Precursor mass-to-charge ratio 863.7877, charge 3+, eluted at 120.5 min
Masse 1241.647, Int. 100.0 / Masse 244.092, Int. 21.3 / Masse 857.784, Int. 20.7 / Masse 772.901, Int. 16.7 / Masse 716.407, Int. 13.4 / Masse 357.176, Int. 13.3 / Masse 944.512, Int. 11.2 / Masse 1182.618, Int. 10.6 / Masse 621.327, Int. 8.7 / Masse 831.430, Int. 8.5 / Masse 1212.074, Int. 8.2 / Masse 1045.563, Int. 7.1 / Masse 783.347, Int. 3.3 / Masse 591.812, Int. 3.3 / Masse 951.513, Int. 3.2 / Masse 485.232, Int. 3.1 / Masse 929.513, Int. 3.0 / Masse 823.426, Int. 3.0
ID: WRNPETGKPELVHTLN[Deamidated]GSGLAVGR (possible)
Labelled peaks:
  857.784 prec-H2O+++
  772.901 b13++
  716.407 y8
  944.512 y10
  1182.618 y12
  831.430 y9
  1045.563 y11
  591.812 y12++
  823.426 b14++

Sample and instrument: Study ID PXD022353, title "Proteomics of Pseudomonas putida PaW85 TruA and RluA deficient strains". The biological source of the sample is Pseudomonas putida KT2440. The protease used was trypsin. The instrument in this experiment was LTQ Orbitrap XL.